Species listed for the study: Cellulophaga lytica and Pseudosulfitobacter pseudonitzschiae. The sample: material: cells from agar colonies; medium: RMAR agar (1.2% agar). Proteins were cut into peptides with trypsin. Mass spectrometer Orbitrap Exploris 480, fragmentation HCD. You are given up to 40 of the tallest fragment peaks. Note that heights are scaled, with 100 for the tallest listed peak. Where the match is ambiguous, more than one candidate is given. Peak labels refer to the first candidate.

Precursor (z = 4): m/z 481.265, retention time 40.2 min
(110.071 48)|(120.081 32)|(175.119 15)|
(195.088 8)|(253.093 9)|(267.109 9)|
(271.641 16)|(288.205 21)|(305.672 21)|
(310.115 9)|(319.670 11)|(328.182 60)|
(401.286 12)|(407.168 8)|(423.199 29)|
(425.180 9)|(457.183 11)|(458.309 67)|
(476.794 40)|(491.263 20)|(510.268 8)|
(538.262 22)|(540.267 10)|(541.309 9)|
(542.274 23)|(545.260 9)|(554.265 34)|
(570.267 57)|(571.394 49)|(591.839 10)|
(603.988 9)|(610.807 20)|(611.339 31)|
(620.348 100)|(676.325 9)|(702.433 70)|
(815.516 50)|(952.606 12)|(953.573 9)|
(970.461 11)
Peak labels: 175.119 -> y1 +R, 288.205 -> y2 +L, 401.286 -> y3 +L, 458.309 -> y4 +G, 571.394 -> y5 +L, 702.433 -> y6 +M, 815.516 -> y7 +L, 476.794 -> y8^2 +H, 541.309 -> y9^2 +E, 591.839 -> y10^2 +T, 620.348 -> y11^2 +G, 423.199 -> b4, 570.267 -> b5 +F, 970.461 -> b9, 554.265 -> b10^2 +H, 610.807 -> b11^2 +L, 676.325 -> b12^2 +M, 611.339 -> y11-H2O^2, 545.260 -> b10-H2O^2, 542.274 -> a5, 195.088 -> internal GH, 253.093 -> internal HD, 267.109 -> internal EH, 310.115 -> internal GHD, 425.180 -> internal GTEH, 457.183 -> internal GHDF, 110.071 -> Imm-H, 120.081 -> Imm-F
Best candidate: LGHDFIGTEHLMLGLLR, probability 0.99
PTMs: none | Explained intensity: 80% | Bonds covered: 13 of 16 | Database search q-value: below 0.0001 | Protein match: ATPase AAA-2 domain protein (Celly_2413, F0RHG4)